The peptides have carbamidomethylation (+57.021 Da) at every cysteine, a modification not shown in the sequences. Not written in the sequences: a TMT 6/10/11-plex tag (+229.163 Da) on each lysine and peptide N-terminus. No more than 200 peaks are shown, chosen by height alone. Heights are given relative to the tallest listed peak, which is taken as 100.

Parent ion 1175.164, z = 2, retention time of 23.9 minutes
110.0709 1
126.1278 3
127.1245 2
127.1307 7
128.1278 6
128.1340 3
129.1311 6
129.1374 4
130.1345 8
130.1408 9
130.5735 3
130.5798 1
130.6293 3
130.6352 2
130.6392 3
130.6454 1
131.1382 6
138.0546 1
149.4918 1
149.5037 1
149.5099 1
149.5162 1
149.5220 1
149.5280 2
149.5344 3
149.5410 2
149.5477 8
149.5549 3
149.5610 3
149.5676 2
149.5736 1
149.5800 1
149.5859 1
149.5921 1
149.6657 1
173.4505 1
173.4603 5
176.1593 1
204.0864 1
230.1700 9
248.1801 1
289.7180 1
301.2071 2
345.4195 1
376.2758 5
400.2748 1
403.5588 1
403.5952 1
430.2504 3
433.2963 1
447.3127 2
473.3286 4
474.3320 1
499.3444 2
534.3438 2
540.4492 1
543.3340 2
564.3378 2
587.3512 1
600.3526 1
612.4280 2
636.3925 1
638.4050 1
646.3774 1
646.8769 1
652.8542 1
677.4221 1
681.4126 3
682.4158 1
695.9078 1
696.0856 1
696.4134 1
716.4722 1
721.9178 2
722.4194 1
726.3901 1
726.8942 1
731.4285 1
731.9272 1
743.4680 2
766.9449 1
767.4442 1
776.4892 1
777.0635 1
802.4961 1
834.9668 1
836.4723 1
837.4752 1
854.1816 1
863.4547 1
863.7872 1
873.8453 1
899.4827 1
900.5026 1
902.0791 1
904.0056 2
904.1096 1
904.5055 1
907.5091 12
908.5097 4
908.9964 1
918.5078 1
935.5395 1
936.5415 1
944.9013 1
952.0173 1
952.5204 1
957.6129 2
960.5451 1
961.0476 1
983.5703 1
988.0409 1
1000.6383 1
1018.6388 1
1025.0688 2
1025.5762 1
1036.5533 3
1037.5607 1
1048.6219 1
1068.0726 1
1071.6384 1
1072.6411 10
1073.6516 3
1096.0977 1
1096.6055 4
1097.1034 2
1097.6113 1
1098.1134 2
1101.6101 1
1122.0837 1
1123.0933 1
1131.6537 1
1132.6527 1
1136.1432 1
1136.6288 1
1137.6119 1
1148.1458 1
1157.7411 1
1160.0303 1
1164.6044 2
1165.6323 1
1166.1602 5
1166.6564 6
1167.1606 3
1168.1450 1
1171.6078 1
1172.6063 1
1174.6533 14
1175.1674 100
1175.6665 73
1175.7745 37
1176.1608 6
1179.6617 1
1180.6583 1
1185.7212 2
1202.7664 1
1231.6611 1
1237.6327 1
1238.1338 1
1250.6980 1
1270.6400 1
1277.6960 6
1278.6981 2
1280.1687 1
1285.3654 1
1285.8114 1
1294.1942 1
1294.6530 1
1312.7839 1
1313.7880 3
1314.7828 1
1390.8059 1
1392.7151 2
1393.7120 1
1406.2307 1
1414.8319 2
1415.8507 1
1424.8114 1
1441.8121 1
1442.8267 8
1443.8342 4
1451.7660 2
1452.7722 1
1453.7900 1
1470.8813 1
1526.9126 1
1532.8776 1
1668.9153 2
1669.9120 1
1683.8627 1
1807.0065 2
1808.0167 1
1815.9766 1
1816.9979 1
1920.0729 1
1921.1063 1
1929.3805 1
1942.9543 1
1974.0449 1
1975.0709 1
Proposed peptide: AELGKDLQEPEFSAK - near certain
Molecular formula: C97[13C]12H176N21[15N]3O32
Calculated mass: 2348.3196 Da
Explained intensity: 65%
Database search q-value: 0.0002
Protein's organism: Homo sapiens
Peaks accounted for: 376.2758 [y1 +K] | 447.3127 [y2 +A] | 534.3438 [y3 +S] | 681.4126 [y4 +F] | 907.5091 [y6 +PE] | 1036.5533 [y7 +E] | 1164.6044 [y8 +Q] | 1277.6960 [y9 +L] | 1392.7151 [y10 +D] | 1807.0065 [y12 +GK] | 904.0056 [y12(2+)] | 1920.0729 [y13 +L] | 960.5451 [y13(2+)] | 1025.0688 [y14(2+) +E] | 301.2071 [b1 +A] | 430.2504 [b2 +E] | 543.3340 [b3 +L] | 600.3526 [b4 +G] | 957.6129 [b5 +K] | 1072.6411 [b6 +D] | 1185.7212 [b7 +L] | 1313.7880 [b8 +Q] | 1442.8267 [b9 +E] | 721.9178 [b9(2+)] | 1668.9153 [b11 +PE] | 834.9668 [b11(2+)] | 1815.9766 [b12 +F] | 952.0173 [b13(2+) +S] | 1974.0449 [b14 +A] | 1424.8114 [b9-H2O] | 899.4827 [b12-H2O(2+)] | 1414.8319 [a9] | 1166.1602 [prec-H2O(2+)] | 1175.1674 [prec(2+)] | 230.1700 [tag ion] | 126.1278 [reporter ion] | 127.1245 [reporter ion] | 127.1307 [reporter ion] | 128.1278 [reporter ion] | 128.1340 [reporter ion] | 129.1311 [reporter ion] | 129.1374 [reporter ion] | 130.1345 [reporter ion] | 130.1408 [reporter ion] | 131.1382 [reporter ion] | 682.4158 [y4+i] | 722.4194 [b9(2+)+i] | 904.5055 [y12(2+)+i] | 908.5097 [y6+i] | 952.5204 [b13(2+)+i] | 961.0476 [y13(2+)+i] | 1025.5762 [y14(2+)+i] | 1037.5607 [y7+i] | 1073.6516 [b6+i] | 1166.6564 [prec-H2O(2+)+i] | 1167.1606 [prec-H2O(2+)+2i] | 1175.6665 [prec(2+)+i] | 1176.1608 [prec(2+)+2i] | 1278.6981 [y9+i] | 1314.7828 [b8+i] | 1393.7120 [y10+i] | 1443.8342 [b9+i] | 1669.9120 [b11+i] | 1808.0167 [y12+i]

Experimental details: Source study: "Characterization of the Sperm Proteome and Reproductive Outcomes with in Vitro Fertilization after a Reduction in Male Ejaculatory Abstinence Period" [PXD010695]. In terms of species, the sample is from Homo sapiens. The study asks why semen from a short ejaculatory abstinence gives better sperm quality and IVF outcomes. Normal men gave a semen sample after 3–7 days of abstinence and a second one after 1–3 hours, and sperm proteomes and protein lysine modifications were compared between the two abstinence periods. The sample: material: sperm from semen; clinical group: normal. For digestion, trypsin was used. Instrument used: Orbitrap Fusion. Fragmentation used: HCD.